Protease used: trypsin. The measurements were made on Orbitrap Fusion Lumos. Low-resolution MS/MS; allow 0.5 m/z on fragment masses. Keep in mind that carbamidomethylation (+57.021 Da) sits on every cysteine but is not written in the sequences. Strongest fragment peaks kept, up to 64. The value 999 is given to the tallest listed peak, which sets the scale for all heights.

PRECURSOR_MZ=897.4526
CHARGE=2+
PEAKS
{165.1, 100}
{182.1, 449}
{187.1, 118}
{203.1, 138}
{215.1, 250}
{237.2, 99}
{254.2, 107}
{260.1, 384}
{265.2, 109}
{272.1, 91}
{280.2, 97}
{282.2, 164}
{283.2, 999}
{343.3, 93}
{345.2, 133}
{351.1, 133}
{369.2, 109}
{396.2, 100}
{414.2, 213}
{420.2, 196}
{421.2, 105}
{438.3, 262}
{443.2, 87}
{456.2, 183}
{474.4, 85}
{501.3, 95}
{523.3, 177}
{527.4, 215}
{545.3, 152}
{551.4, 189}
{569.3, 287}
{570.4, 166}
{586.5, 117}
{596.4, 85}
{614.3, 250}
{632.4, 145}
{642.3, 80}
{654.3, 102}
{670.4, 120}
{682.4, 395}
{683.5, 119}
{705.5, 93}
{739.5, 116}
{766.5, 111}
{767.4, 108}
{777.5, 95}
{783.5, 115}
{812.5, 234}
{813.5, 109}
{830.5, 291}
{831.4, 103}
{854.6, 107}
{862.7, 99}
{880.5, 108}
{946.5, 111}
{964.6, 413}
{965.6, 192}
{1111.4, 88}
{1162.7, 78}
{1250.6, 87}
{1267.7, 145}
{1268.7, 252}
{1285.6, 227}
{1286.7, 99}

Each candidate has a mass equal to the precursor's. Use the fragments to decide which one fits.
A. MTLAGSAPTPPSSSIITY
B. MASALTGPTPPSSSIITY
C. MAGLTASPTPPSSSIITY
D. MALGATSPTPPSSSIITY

C
Matches among the b and y ions: 12 for A, 13 for B, 15 for C and 13 for D.

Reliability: very high
Annotation: y2 (283.2) | y1 (182.1) | y9 (964.6) | b3 (260.1) | b9 (830.5) | b7-18 (614.3) | b9-18 (812.5) | b14 (1285.6) | y9 isotope (965.6) | b5-18 (456.2) | b6 (545.3) | b14-18 (1267.7) | b7 (632.4) | b2 (203.1) | a4 (345.2) | y9-18 (946.5) | b9-18 isotope (813.5) | y2-18 (265.2) | b9 isotope (831.4) | y3 (396.2) | b14 isotope (1286.7) | y5 (596.4) | b5 (474.4) | y11 (1162.7)